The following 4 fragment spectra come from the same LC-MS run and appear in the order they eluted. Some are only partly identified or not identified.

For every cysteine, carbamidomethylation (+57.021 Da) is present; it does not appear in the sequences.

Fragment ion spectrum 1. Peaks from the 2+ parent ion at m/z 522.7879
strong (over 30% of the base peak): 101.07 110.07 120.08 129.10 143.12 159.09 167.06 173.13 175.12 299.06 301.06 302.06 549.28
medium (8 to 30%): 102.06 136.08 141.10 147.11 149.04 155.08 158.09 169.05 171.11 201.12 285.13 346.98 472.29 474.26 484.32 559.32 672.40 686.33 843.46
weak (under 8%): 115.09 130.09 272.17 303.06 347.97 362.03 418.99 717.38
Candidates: unassigned

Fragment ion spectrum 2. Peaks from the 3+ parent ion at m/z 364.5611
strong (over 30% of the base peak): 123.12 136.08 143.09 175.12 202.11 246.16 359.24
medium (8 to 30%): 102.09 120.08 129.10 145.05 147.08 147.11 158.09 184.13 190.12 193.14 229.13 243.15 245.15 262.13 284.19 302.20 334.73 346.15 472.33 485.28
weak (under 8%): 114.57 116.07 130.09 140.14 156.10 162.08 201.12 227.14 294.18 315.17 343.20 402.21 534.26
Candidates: no peptide assigned

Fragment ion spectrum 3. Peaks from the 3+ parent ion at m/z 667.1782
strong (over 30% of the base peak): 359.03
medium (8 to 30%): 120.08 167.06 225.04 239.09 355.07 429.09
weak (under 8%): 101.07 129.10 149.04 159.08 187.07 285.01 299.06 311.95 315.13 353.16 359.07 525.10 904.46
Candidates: no peptide assigned

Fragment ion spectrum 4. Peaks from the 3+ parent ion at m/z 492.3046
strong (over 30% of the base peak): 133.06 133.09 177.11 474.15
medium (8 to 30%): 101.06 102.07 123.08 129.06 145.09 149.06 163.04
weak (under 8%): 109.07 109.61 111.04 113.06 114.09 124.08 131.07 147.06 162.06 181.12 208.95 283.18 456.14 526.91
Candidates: none found

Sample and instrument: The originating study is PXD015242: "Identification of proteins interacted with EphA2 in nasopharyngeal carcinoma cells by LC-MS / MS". The origin of the sample is Homo sapiens. The study sought proteins that interact with the receptor tyrosine kinase EphA2 in nasopharyngeal carcinoma cells. EphA2 complexes were co-immunoprecipitated from 5-8F cell lysates, resolved by SDS-PAGE, and the whole lane was cut into bands of different molecular weight; each band was analysed by LC-MS/MS in three replicates. Conditions of this sample: strain: 5-8F nasopharyngeal carcinoma cell line; material: cell lysate; health: nasopharyngeal carcinoma; extract: anti-EphA2 co-immunoprecipitate, SDS-PAGE in-gel tryptic digest. Proteolysis was carried out with trypsin. Instrument: Q Exactive, HCD.